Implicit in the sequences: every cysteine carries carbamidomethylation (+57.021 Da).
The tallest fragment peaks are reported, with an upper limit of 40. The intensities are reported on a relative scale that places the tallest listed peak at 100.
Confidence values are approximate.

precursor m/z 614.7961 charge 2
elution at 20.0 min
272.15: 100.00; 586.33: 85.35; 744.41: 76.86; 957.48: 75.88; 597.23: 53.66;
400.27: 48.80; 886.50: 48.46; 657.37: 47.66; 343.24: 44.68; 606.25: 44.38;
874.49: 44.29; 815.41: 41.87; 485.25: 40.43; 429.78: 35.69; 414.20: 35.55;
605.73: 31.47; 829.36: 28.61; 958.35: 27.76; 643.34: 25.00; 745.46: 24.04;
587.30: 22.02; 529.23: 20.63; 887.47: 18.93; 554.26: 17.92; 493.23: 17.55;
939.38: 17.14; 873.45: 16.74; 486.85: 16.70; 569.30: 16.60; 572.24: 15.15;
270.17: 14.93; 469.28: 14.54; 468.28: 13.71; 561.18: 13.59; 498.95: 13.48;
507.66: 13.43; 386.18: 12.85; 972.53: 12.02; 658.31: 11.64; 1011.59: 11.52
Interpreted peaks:
- y2, 272.15
- y4, 400.27
- y5, 529.23
- y6, 586.33
- y7, 657.37
- y8, 744.41
- y9, 815.41
- y10, 886.50
- b4, 414.20
- b5, 485.25
- b6, 572.24
- b7, 643.34
- b9, 829.36
- b11, 957.48
- y6-NH3, 569.30
- y11-H2O(2+), 498.95
- b5-NH3, 468.28
- b6-H2O, 554.26
- b11-H2O, 939.38
- a4, 386.18
- y3 or b3, 343.24
- parent-H2O(2+), 605.73
- y6 isotope, 587.30
- y7 isotope, 658.31
- y8 isotope, 745.46
- y10 isotope, 887.47
- b11 isotope, 958.35
Proposed peptide: VDQAASAGEGAPR, probability 0.99
Modifications: none | Chemical formula: C49H81N17O20 | Intensity explained: 76% | Bonds covered: 8 of 12 | From protein: Uncharacterized protein (AB1Y20_021641, A0AB34JKR6) | Organism: Prymnesium parvum | Measured neutral mass: 1227.578 Da

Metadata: The sample was obtained from Prymnesium parvum. Recorded for this sample: strain: 12B1; material: lyophilized cell pellet; extract: tryptic peptides (urea/SDS lysate). Protein cleavage by trypsin. MS/MS on Orbitrap Fusion, fragmentation by CID. Low-resolution MS/MS; allow 0.5 m/z on fragment masses.